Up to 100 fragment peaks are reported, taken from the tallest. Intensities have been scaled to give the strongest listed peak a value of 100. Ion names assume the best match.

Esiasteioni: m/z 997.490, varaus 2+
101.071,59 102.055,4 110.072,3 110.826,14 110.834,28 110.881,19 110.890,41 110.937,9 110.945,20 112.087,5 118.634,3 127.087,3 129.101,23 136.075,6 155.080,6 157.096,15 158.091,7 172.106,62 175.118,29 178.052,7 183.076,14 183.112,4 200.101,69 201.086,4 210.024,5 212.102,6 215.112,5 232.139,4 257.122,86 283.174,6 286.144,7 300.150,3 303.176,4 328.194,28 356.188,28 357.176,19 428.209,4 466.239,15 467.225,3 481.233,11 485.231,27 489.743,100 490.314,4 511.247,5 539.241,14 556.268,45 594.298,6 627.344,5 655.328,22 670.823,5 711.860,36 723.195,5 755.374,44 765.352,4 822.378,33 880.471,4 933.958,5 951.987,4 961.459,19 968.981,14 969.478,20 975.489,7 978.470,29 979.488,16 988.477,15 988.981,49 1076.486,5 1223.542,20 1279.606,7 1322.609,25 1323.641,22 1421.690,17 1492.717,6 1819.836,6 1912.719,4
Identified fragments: a1 101.071, imm. E 102.055, imm. R-NH3 112.087, internal GV-CO 129.101, imm. Y 136.075, internal GV 157.096, y1-NH3 158.091, a2 172.106, y1 175.118, internal EA-H2O 183.076, b2 200.101, internal EA 201.086, y2-NH3 215.112, y2 232.139, b3 257.122, y3-NH3 286.144, y3 303.176, a4 328.194, b4 356.188, internal AGVE 357.176, y4 466.239, b5-H2O 467.225, y9-NH3++ 481.233, b5 485.231, y9++ 489.743, b6 556.268, y5 594.298, a7 627.344, b7 655.328, y14++ 755.374, y7 765.352, y8 822.378, y9-NH3 961.459, y9 978.470, p-H2O++ 988.477, p-NH3++ 988.981, y10-NH3 1076.486, y11-NH3 1223.542, y12-NH3 1322.609, y13-NH3 1421.690, y14-NH3 1492.717, b18 1819.836
Peptide: [Carbamidomethyl]-AAGVEAVVFDRGGNQYAGR
Confidence in the match: 0.75
Lower-ranked matches: anything else, 0.25
Observed mass: 1992.965 Da

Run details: The analysed material came from Streptomyces coelicolor A3(2). The sample: strain: A3(2); material: 70S ribosome fraction; genotype: wblC deletion mutant; treatment: tetracycline; dose: 0.25 µg/ml; time: 2 h. The digest was prepared with trypsin. Data were collected with HCD fragmentation on Q Exactive.